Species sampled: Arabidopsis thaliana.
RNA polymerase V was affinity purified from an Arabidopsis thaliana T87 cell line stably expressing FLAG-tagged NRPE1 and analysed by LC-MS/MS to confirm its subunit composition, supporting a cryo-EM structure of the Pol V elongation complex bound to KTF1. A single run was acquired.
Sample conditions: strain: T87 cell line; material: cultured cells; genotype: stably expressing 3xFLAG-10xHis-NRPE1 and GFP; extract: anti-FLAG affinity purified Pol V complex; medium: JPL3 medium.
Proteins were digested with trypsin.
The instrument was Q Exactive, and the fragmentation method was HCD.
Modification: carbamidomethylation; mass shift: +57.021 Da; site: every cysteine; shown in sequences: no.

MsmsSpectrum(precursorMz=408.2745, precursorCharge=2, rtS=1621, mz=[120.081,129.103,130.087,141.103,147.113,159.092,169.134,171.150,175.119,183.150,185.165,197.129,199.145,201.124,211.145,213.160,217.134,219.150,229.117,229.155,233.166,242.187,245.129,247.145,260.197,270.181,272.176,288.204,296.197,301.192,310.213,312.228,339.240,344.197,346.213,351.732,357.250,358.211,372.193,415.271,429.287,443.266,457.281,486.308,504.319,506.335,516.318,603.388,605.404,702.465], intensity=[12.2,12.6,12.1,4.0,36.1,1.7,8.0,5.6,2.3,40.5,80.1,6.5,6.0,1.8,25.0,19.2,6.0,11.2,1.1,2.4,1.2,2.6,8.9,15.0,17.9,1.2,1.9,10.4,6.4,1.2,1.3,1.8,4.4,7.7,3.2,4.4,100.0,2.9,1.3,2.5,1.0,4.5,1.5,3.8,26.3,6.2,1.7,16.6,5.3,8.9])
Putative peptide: LVVFPIK
ID confidence: toss-up
Runners-up: LVVFPLK (toss-up)
Leucine and isoleucine cannot be told apart here.
Neutral mass: 814.534 Da
Annotation (first sequence): 357.250 y3, 185.165 a2, 183.150 int. PI-CO, 147.113 y1, 504.319 y4, 211.145 int. PI, 213.160 b2, 260.197 y2, 603.388 y5, 247.145 int. VF, 129.103 y1-H2O, 120.081 imm(F), 130.087 y1-NH3, 219.150 int. VF-CO, 245.129 int. FP, 344.197 int. VFP, 217.134 int. FP-CO, 199.145 int. VV, 171.150 int. VV-CO, 443.266 int. VVFP, 351.732 y6++, 339.240 y3-H2O, 486.308 y4-H2O, 346.213 int. VVF, 358.211 int. FPI, 242.187 y2-H2O, 312.228 b3, 457.281 int. VFPI